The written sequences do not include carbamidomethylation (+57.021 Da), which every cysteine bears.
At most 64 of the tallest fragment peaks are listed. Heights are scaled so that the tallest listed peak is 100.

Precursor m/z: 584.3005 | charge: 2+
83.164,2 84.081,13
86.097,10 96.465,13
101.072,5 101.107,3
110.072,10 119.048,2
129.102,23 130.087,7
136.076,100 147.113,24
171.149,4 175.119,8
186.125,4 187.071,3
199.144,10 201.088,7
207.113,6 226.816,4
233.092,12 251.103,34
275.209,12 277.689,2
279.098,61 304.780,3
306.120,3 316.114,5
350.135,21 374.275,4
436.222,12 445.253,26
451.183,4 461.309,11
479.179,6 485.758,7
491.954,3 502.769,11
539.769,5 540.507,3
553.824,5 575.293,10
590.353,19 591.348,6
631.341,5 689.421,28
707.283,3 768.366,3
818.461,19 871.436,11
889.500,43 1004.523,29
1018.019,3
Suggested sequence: YDAEVESVKK
How sure: 99%
Modified residues: none
Molecular formula: C51H82N12O19
Calculated mass: 1166.5819 Da
Error: +3.9 ppm
Explained intensity: 76%
Bonds covered: 9 of 9
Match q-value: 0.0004
Organism: Pristionchus pacificus
Fragment assignments:
- 84.081: Imm-K-NH3
- 101.107: Imm-K
- 129.102: y1-H2O
- 130.087: y1-NH3
- 136.076: Imm-Y
- 147.113: y1
- 187.071: int(DA)
- 201.088: int(AE)
- 251.103: a2
- 275.209: y2
- 279.098: b2
- 316.114: int(DAE)
- 350.135: b3
- 374.275: y3
- 445.253: y8^2
- 451.183: a4
- 461.309: y4
- 479.179: b4
- 502.769: y9^2
- 575.293: prec-H2O^2
- 590.353: y5
- 689.421: y6
- 707.283: b6
- 818.461: y7
- 889.500: y8
- 1004.523: y9

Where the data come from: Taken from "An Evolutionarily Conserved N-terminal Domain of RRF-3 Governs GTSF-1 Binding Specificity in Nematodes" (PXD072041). Species in the dataset: Caenorhabditis briggsae and Pristionchus pacificus. The sample: material: whole animals (gravid adults); genotype: wild type; treatment: IgG control (rabbit IgG); time: adult; extract: immunoprecipitation. The proteins were cleaved with trypsin. Mass spectrometer Q Exactive Plus, fragmentation HCD.